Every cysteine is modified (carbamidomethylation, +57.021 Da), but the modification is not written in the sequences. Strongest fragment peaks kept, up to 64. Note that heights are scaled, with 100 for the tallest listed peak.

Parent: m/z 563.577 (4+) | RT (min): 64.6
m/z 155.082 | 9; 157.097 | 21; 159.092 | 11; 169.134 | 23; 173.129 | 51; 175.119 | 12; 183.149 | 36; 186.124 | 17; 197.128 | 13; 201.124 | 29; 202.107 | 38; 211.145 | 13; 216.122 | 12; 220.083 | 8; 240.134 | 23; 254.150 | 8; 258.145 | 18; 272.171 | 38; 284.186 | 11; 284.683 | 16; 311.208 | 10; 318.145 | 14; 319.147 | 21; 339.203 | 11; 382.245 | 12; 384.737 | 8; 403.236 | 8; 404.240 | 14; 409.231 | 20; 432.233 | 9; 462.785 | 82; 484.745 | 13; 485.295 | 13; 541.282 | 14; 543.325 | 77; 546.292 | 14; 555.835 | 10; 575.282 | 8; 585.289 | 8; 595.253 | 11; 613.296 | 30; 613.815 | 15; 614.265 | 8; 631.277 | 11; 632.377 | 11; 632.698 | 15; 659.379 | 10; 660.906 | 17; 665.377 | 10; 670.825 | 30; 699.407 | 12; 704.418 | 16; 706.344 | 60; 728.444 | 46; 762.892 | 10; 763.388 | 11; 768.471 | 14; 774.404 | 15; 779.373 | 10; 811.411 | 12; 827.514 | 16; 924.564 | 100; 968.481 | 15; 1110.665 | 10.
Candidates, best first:
#1 GVTVIDMKSPISVPVGKPTLGR, probability 0.99
Formula: C100H175N27O29S; Cleavages seen: 11 of 21; Protein's organism: Ectocarpus siliculosus; Neutral mass: 2250.279 Da
Labelled peaks:
- 157.097: b2
- 169.134: internal VP-CO
- 173.129: internal VT-CO
- 175.119: y1
- 183.149: internal PI-CO
- 186.124: internal GK
- 197.128: internal VP
- 201.124: internal VT
- 211.145: internal PI
- 240.134: b3-H2O
- 254.150: internal PVG
- 258.145: b3
- 272.171: y5^2
- 339.203: b4-H2O
- 382.245: internal PVGK
- 462.785: y9^2
- 543.325: y5
- 555.835: y11^2
- 660.906: y13^2
- 704.418: y14^2
- 728.444: y7
- 768.471: y15^2
- 827.514: y8
- 924.564: y9
- 1110.665: y11

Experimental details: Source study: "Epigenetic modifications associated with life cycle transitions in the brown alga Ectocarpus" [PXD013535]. Taxon: Ectocarpus siliculosus. Conditions of this sample: strain: Ec32; material: histones from isolated nuclei; extract: acid-extracted histones, SDS-PAGE gel band, protease digest. The peptides result from digestion with trypsin. Run on Q Exactive HF-X, fragmented with HCD.